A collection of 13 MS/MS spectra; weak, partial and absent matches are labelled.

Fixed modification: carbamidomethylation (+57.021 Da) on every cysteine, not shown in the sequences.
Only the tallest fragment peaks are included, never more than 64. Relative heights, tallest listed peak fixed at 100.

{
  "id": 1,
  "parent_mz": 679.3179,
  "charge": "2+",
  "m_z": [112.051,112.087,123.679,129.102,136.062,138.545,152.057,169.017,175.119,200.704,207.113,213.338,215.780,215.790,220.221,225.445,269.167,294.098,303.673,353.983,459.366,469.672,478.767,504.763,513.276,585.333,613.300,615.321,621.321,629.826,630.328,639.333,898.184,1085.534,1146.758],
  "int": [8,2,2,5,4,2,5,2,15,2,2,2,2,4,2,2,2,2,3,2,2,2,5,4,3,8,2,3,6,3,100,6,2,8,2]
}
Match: no peptide assigned

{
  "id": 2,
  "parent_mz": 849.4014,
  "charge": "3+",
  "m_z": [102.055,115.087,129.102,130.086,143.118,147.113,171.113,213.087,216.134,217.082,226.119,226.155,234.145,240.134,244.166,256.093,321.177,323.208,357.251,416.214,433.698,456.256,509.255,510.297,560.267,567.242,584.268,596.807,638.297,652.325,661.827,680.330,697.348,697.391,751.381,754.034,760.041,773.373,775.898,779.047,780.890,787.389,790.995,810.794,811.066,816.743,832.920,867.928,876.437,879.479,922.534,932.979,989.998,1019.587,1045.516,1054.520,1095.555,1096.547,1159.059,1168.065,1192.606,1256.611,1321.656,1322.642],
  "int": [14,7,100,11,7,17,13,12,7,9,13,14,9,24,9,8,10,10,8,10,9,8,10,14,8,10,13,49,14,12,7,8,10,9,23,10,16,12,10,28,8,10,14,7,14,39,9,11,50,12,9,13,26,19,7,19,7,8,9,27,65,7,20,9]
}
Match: IGS(+79.97)TENISNTKEPSEKLESTSSK
Reliability: 0.80
Close rivals: IGST(+79.97)ENISNTKEPSEKLESTSSK (prob. 0.15)
The doubt is over which residue is modified.
Interpreted peaks under the best match:
  147.113 y1
  234.145 y2
  321.177 y3
  509.255 y5
  638.297 y6
  751.381 y7
  879.479 y8
  1095.555 y10
  1192.606 y11
  596.807 y11^2
  1321.656 y12
  775.898 y14^2
  832.920 y15^2
  876.437 y16^2
  932.979 y17^2
  989.998 y18^2
  1054.520 y19^2
  171.113 b2
  129.102 y1-H2O
  130.086 y1-NH3
  216.134 y2-H2O
  652.325 y12-H2O^2
  867.928 y16-NH3^2
  1045.516 y19-H2O^2
  1168.065 y22-H3PO4^2
  240.134 b3-H3PO4
  584.268 b6-H3PO4
  697.348 b7-H3PO4
  1256.611 b12-H3PO4
  143.118 a2
  816.743 parent-H3PO4^3
  217.082 internal-SE
  416.214 internal-ISNT
  102.055 imm(E)
  1096.547 y10 M+1
  1322.642 y12 M+1

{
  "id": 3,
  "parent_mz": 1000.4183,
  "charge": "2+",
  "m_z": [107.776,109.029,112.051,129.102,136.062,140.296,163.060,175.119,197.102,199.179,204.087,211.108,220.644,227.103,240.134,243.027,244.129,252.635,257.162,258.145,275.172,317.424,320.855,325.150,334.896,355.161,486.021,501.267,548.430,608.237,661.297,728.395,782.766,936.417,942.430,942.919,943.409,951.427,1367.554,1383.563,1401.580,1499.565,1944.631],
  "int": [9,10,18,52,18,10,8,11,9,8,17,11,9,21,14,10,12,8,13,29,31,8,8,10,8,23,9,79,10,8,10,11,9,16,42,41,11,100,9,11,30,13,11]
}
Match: none found

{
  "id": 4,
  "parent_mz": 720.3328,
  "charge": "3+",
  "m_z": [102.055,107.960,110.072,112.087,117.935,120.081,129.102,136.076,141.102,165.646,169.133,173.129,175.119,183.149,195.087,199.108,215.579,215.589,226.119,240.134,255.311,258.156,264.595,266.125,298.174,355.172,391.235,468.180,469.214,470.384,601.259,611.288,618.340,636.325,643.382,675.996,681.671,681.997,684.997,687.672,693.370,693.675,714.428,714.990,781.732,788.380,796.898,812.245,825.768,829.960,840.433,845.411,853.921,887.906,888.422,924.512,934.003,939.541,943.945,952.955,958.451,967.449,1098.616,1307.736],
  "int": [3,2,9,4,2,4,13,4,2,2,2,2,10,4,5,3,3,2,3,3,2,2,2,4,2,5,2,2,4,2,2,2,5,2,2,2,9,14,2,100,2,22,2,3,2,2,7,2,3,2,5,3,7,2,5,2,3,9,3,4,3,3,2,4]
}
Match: none found

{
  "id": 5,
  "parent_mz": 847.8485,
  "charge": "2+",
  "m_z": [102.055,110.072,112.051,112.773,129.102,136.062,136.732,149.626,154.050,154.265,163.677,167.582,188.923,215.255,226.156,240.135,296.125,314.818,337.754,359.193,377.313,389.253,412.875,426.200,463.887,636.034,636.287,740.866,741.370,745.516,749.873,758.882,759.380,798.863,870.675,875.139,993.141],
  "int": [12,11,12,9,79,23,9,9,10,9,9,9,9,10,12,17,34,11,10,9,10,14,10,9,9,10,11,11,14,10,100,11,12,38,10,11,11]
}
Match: unassigned

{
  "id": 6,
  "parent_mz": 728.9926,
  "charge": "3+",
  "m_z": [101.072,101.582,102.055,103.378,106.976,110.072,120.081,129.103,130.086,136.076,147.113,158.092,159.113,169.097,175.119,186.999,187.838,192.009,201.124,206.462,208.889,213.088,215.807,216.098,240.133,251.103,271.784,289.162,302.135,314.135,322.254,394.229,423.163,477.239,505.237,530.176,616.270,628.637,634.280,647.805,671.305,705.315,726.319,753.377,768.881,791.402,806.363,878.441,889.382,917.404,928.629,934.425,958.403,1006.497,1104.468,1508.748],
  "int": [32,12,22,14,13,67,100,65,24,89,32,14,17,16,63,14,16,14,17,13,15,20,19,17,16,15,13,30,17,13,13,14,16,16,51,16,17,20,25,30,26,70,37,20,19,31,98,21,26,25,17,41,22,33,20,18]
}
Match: RSTS(+79.97)TLYSQFQTAESENR
Reliability: 0.35
Close rivals: RS(+79.97)TSTLYSQFQTAESENR (prob. 0.30); RST(+79.97)STLYSQFQTAESENR (prob. 0.15); RSTST(+79.97)LYSQFQTAESENR (prob. 0.15)
The doubt is over which residue is modified.
Interpreted peaks under the best match:
  175.119 y1
  289.162 y2
  505.237 y4
  634.280 y5
  705.315 y6
  806.363 y7
  934.425 y8
  726.319 b6
  889.382 b7
  1104.468 b9
  158.092 y1-NH3
  616.270 y5-H2O
  917.404 y8-NH3
  791.402 b7-H3PO4
  878.441 b8-H3PO4
  958.403 b8-H2O
  1006.497 b9-H3PO4
  216.098 internal-SQ
  251.103 internal-YS
  302.135 internal-TAE
  101.072 imm(Q)
  102.055 imm(E)
  120.081 imm(F)
  136.076 imm(Y)

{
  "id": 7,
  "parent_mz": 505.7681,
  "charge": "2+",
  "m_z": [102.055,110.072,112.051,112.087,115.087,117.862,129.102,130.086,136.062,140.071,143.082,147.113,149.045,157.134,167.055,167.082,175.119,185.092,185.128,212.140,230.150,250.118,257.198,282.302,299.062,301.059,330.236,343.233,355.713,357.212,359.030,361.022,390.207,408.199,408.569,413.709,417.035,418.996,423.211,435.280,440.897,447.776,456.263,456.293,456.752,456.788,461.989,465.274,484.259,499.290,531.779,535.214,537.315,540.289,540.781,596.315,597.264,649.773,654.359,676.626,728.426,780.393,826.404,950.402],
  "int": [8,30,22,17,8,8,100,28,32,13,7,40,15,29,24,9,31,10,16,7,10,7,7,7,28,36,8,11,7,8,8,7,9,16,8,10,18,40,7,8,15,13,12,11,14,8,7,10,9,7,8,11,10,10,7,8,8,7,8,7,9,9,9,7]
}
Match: LATKSS(+79.97)PVK
Reliability: 0.60
Close rivals: LATKS(+79.97)SPVK (prob. 0.40)
The doubt is over which residue is modified.
Interpreted peaks under the best match:
  147.113 y1
  343.233 y3
  597.264 y5
  826.404 y7
  413.709 y7^2
  185.128 b2
  129.102 y1-H2O
  130.086 y1-NH3
  499.290 y5-H3PO4
  728.426 y7-H3PO4
  157.134 a2

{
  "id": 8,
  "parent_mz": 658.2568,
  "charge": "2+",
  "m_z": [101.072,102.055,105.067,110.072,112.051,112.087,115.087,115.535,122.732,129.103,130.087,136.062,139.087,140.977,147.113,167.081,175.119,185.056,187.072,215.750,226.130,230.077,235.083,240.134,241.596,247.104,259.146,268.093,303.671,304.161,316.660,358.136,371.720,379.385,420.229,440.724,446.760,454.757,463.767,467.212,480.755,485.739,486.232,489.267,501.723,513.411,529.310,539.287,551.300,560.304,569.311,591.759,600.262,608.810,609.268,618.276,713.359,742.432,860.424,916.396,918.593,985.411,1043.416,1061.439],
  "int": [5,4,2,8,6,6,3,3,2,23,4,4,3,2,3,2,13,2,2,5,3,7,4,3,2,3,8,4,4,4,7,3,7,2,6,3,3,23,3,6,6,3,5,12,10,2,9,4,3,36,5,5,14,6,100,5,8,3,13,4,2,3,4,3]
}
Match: unknown

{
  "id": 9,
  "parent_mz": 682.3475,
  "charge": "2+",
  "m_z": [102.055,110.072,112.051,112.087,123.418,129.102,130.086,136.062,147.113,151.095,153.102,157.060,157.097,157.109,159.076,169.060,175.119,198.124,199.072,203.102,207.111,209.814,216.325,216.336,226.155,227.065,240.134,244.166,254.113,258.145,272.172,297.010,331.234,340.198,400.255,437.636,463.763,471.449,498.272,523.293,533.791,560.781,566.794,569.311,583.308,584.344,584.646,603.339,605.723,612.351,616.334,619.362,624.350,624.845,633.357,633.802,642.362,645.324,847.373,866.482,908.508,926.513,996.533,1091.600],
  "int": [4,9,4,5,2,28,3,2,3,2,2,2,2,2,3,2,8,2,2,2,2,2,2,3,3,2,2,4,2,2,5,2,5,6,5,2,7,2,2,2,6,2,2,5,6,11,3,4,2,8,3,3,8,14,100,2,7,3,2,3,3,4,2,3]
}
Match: KAAS(+79.97)PSPQSVRR
Reliability: 0.98
Mods: phosphorylation on S4 | Formula: C53H95N20O20P
Interpreted peaks:
  175.119 y1
  926.513 y8
  463.763 y8^2
  847.373 b8
  157.109 y1-H2O
  908.508 y8-H2O
  498.272 y9-H3PO4^2
  533.791 y10-H3PO4^2
  569.311 y11-H3PO4^2
  340.198 b4-H3PO4
  1091.600 b11-H3PO4
  633.357 parent-H3PO4^2
  112.087 imm(R-NH3)

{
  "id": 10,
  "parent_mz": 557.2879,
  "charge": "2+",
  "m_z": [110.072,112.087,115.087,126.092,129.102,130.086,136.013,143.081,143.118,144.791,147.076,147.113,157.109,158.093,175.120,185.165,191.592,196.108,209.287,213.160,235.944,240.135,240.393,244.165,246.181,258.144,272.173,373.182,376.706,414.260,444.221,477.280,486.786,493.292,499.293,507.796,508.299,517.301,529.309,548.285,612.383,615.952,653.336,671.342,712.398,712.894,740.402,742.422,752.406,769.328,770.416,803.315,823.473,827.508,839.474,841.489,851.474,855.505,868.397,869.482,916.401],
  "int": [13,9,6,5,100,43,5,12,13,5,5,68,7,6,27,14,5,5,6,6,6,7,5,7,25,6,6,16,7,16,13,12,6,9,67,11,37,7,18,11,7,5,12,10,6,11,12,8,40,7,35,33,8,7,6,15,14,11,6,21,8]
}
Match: not identified

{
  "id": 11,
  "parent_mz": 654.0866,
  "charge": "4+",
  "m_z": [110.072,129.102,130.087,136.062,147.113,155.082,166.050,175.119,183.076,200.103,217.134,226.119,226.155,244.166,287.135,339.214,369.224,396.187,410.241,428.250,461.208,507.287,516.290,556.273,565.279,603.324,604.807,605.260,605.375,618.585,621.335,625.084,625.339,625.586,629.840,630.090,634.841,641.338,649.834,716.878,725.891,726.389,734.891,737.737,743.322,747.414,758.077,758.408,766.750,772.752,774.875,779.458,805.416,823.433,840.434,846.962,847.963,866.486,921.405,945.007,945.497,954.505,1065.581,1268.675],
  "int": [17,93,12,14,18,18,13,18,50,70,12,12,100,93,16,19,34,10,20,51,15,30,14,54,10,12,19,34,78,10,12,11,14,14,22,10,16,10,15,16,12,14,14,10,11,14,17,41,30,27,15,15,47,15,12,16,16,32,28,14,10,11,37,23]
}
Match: no peptide assigned

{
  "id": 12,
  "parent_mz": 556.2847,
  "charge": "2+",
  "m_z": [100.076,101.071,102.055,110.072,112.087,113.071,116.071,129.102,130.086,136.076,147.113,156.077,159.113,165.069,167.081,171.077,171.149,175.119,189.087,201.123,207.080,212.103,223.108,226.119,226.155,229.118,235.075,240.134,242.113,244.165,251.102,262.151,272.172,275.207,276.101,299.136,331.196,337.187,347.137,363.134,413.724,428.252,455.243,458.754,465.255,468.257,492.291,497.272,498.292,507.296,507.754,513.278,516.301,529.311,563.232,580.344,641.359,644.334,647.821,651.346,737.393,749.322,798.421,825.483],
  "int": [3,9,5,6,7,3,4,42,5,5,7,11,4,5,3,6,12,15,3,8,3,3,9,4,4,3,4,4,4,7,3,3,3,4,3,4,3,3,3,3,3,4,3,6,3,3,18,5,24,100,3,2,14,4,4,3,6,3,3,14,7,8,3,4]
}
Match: no reliable match

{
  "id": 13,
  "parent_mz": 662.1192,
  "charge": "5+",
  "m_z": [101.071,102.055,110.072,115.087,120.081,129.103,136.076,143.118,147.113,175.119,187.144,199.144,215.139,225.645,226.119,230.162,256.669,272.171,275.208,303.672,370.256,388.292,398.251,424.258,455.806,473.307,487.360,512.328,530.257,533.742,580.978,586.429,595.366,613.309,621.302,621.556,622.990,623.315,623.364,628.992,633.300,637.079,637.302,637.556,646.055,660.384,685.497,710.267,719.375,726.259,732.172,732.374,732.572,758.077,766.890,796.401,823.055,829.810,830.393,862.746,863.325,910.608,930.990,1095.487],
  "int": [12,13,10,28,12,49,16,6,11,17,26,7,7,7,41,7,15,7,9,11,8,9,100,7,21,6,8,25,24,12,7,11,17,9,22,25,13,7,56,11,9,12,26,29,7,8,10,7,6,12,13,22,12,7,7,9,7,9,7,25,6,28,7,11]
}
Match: unknown

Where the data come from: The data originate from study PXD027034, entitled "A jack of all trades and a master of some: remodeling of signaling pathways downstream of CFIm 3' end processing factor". Derived from Homo sapiens. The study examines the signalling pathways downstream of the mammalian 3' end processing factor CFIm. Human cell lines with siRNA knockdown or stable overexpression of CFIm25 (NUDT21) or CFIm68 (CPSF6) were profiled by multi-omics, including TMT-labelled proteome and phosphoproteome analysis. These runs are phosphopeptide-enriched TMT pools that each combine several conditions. Acquisition was done on Q Exactive HF.